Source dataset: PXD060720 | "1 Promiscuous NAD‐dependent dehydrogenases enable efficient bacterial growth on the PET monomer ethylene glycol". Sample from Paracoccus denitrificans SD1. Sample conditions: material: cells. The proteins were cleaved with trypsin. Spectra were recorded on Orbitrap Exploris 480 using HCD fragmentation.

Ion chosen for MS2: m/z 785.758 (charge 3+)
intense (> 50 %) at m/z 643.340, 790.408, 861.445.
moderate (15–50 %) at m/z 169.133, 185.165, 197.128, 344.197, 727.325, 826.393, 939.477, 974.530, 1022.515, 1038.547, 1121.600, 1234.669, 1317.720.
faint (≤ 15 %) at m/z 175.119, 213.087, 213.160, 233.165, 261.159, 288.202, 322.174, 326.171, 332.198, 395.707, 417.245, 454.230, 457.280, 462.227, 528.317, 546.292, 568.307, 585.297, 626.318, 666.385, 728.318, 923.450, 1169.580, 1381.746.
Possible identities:
1) VLPDIQSGEVPVFLAFPEELR (0.99)
Formula: C110H171N25O32; Calculated monoisotopic mass: 2354.2522 Da; Taxon: Paracoccus denitrificans; Order not shown by the fragments: V1-L2, P3-Q6, S7-E9, P11-V12
Annotated peaks:
int VP-CO: 169.133
y1: 175.119
a2: 185.165
int VP: 197.128
int PD: 213.087
b2: 213.160
int FL-CO: 233.165
int FL: 261.159
y2: 288.202
y5^2: 322.174
int LPD: 326.171
int FLA: 332.198
int PVF: 344.197
y6^2: 395.707
y3: 417.245
int PDIQ: 454.230
int PVFL: 457.280
int PVFLA: 528.317
y4: 546.292
y5-NH3: 626.318
y5: 643.340
b6: 666.385
y6: 790.408
y7: 861.445
b9: 939.477
y8: 974.530
b10: 1038.547
y9: 1121.600
b12: 1234.669
y11: 1317.720
b13: 1381.746